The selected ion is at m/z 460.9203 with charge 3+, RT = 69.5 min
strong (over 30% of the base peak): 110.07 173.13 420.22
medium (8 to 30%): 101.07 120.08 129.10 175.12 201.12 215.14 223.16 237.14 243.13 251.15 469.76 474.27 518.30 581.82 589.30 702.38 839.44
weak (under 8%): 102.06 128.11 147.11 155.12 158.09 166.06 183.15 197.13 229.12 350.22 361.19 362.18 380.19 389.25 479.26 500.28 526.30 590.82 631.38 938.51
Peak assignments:
y1 175.12
y3 361.19
y4 474.27
y5 589.30
y6 702.38
y7 839.44
y7++ 420.22
y8 938.51
y8++ 469.76
y9++ 526.30
y10++ 590.82
b2 201.12
y1-NH3 158.09
y10-H2O++ 581.82
a2 173.13
int EI-CO 215.14
int HI-CO 223.16
int VE 229.12
int VH 237.14
int EI 243.13
int HI 251.15
int IVH 350.22
int EIVH 479.26
immonium E 102.06
immonium H 110.07
Peptide call: TVEIVHIDIADR, confident, 99%
Cleavages seen: 9 of 11
From protein: Phosphatidylinositol transfer protein beta isoform (PITPNB, P48739)
Protein's organism: Homo sapiens

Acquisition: The sample was obtained from Homo sapiens. The protein sample was treated with trypsin for digestion. Fragmentation was carried out by HCD.